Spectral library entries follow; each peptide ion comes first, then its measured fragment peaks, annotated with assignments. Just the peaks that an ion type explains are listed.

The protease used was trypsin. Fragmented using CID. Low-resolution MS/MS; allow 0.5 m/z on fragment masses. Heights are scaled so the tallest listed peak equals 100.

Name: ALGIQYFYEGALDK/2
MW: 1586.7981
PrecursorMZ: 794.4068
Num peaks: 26
242.26 8 b3
327.33 17 a4
355.32 11 b4
375.33 9 y3
483.35 11 b5
503.33 29 y5
614.49 6 y6-H2O
617.47 14 y10++
632.41 24 y6
633.46 9 y6 13C
646.46 17 b6
702.33 8 y12++
928.70 6 a8
942.54 85 y8
943.54 34 y8 13C
956.63 14 b8
1085.65 8 b9
1105.59 100 y9
1106.59 63 y9 13C
1213.59 8 b11
1216.62 16 y10-NH3
1217.72 8 y10-NH3 13C
1233.64 97 y10
1234.65 56 y10 13C
1403.73 19 y12
1404.74 15 y12 13C
Assignment confidence: 99%